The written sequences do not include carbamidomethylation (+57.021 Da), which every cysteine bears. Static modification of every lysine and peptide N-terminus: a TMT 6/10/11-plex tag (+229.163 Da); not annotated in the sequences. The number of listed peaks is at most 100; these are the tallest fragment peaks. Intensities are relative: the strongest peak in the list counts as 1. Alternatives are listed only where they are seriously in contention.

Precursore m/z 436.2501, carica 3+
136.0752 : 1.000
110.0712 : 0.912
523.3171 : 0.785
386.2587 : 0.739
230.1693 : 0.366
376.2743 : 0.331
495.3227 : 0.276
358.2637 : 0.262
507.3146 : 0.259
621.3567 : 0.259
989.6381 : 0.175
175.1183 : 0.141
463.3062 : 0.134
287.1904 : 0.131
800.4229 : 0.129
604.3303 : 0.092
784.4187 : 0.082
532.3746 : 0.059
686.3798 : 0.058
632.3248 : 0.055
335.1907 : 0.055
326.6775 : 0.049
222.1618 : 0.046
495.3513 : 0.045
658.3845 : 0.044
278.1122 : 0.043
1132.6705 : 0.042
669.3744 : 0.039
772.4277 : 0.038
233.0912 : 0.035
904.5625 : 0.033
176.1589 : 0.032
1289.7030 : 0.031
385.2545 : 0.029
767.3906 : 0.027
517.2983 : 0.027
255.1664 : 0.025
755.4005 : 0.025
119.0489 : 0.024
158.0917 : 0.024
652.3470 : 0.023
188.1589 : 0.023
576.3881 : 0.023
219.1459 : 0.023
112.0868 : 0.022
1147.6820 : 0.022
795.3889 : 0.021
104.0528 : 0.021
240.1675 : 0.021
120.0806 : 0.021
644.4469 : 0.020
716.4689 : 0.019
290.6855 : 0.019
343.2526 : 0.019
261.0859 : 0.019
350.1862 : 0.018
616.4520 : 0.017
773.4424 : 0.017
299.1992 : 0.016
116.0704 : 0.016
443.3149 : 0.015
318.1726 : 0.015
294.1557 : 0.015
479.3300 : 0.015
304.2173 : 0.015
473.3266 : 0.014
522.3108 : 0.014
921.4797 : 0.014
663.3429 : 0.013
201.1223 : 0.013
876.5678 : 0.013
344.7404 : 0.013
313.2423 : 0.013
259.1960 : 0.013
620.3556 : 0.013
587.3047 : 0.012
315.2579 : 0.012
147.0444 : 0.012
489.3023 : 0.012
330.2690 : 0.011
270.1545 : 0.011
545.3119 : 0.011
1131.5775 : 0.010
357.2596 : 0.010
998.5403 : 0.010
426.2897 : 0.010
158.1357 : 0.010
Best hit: GVHYNMK
Chance of being right: 0.99
Modifications: only the fixed ones; Monoisotopic mass: 1305.7269 Da; Error: +1.2 ppm; Cleavages seen: 6 of 6; Neutral mass: 1305.728 Da; Stretches of unproven order: none
Identified fragments: imm. M 104.0528, imm. H 110.0712, imm. Y 136.0752, cleaved tag 230.1693, a1 259.1960, int(YN) 278.1122, b1 287.1904, a2 358.2637, y1 376.2743, b2 386.2587, y2-18 489.3023, a3 495.3227, y2 507.3146, b3 523.3171, y3-17 604.3303, y3 621.3567, a4 658.3845, b4 686.3798, y4-17 767.3906, a5 772.4277, y4 784.4187, b5 800.4229, y5 921.4797

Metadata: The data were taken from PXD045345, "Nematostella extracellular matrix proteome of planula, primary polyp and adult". The sample was obtained from Nematostella vectensis. Recorded for this sample: material: decellularized mesoglea (extracellular matrix). The digestion used trypsin. These spectra were measured on Q Exactive.